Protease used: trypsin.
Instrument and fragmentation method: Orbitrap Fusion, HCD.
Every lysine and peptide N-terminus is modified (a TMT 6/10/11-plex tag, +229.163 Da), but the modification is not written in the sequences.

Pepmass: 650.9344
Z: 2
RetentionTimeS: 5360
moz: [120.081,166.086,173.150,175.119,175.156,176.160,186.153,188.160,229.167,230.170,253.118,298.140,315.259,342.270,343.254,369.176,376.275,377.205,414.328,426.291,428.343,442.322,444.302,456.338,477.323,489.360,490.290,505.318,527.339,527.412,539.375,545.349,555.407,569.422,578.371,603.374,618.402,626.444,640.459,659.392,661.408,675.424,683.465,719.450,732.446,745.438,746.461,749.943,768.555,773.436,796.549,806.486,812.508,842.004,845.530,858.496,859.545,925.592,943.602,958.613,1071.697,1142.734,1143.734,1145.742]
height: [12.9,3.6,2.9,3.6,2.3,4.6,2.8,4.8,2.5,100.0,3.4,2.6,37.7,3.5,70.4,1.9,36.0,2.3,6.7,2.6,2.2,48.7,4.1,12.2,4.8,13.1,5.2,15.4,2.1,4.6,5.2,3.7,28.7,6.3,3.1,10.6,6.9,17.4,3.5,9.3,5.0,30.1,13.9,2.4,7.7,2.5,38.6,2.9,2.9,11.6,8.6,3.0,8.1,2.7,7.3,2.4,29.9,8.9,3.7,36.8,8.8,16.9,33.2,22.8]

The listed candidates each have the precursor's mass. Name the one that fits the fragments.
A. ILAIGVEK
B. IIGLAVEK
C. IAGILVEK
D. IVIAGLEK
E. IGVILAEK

D, which is IVIAGLEK. The b and y ions that match come to 10 for A, 10 for B, 6 for C, 14 for D and 6 for E.

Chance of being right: 99%
Fragment annotation:
230.17 → tag ion
315.26 → a1
343.25 → b1
376.28 → y1
414.33 → a2
442.32 → b2
505.32 → y2
527.41 → a3
555.41 → b3
618.40 → y3
626.44 → b4
675.42 → y4
683.47 → b5
746.46 → y5
768.56 → a6
796.55 → b6
859.55 → y6
925.59 → b7
958.61 → y7